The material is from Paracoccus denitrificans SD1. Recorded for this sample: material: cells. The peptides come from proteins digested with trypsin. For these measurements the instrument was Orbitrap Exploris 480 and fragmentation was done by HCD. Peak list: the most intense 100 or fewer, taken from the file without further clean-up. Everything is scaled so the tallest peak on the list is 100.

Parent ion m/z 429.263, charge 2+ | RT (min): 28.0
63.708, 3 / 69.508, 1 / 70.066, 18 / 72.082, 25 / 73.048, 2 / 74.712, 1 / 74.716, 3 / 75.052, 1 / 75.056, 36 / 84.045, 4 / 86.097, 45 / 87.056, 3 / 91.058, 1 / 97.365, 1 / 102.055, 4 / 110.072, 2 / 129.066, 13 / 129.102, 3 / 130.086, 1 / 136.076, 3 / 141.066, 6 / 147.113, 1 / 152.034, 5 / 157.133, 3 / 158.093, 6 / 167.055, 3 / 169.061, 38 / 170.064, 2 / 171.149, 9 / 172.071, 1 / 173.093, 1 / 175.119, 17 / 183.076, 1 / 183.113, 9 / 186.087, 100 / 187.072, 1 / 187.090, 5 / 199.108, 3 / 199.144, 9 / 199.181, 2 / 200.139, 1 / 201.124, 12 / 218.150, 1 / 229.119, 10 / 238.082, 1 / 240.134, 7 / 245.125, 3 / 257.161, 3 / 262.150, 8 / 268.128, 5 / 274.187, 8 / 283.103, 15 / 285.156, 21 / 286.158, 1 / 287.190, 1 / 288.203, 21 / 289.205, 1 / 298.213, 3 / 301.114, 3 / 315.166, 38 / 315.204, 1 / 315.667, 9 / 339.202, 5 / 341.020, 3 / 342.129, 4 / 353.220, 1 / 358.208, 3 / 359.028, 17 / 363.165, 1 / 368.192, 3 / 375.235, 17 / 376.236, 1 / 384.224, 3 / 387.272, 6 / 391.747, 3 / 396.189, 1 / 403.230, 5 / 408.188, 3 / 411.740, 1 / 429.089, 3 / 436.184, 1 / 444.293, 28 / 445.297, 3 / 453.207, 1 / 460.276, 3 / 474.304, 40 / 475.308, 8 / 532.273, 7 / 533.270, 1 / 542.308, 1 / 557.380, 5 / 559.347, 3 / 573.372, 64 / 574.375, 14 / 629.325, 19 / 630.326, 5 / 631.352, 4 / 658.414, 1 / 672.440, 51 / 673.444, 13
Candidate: GQVVVLSR
Posterior probability: 99%
Explained intensity: 59%
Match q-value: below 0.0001
Source protein: Outer membrane protein assembly factor BamE domain-containing protein (Pden_1894, A1B395)
Residues the ladder does not order: G1-Q2
Fragment matches: 72.082 -> Imm-V, 84.045 -> Imm-Q-NH3, 86.097 -> Imm-L/I, 158.093 -> a2, 169.061 -> b2-NH3, 170.064 -> b2-NH3 M+1, 171.149 -> int(VV-CO), 175.119 -> y1, 183.113 -> int(LS-H2O), 186.087 -> b2, 187.090 -> b2 M+1, 199.144 -> int(VV), 201.124 -> int(LS), 245.125 -> y2-NH3, 257.161 -> a3, 262.150 -> y2, 268.128 -> b3-NH3, 285.156 -> b3, 286.158 -> b3 M+1, 287.190 -> y5++, 298.213 -> int(VVV), 358.208 -> y3-NH3, 375.235 -> y3, 376.236 -> y3 M+1, 384.224 -> b4, 391.747 -> y7-H2O++, 474.304 -> y4, 475.308 -> y4 M+1, 573.372 -> y5, 574.375 -> y5 M+1, 672.440 -> y6, 673.444 -> y6 M+1